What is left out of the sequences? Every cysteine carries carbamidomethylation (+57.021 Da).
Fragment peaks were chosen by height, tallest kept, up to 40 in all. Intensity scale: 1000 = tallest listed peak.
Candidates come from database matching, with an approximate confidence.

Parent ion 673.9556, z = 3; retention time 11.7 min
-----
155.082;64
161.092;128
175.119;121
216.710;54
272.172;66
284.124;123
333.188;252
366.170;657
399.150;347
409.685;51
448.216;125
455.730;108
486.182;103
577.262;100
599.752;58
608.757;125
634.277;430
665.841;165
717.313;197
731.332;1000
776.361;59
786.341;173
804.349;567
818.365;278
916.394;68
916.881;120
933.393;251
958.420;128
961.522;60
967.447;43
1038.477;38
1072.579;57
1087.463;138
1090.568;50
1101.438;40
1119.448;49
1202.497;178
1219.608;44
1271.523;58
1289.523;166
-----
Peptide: TSGDRAESPGEDSPGEDSAR
Assignment confidence: firm
Precursor error: +1.8 ppm
Bonds covered: 13 of 19
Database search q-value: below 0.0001
Protein match: DUF2127 domain-containing protein (FRAAL5957, Q0RD90)
Location: 269-288
Protein's organism: Frankia alni
Observed mass: 2018.845 Da
Annotated peaks: y_7 at 731.332; y_7++ at 366.170; b_8 at 804.349; y_6 at 634.277; PGED internal at 399.150; y_8 at 818.365; y_3 at 333.188; y_9 at 933.393; b_7 at 717.313; b_12 at 1202.497; b_8-H2O at 786.341; b_13 at 1289.523; b_11 at 1087.463; a_2 at 161.092; b_10 at 958.420; y_12++ at 608.757; y_4 at 448.216; PGE internal at 284.124; y_1 at 175.119; PGEDS internal at 486.182; y_5 at 577.262; y_18++ at 916.394; PG internal at 155.082; y_12-H2O++ at 599.752; b_13-H2O at 1271.523; y_8++ at 409.685; y_11 at 1119.448; y_11-H2O at 1101.438

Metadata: The sample was obtained from Frankia alni ACN14a. Conditions of this sample: strain: ACN14a. The protease here was trypsin. Spectra were acquired on Q Exactive.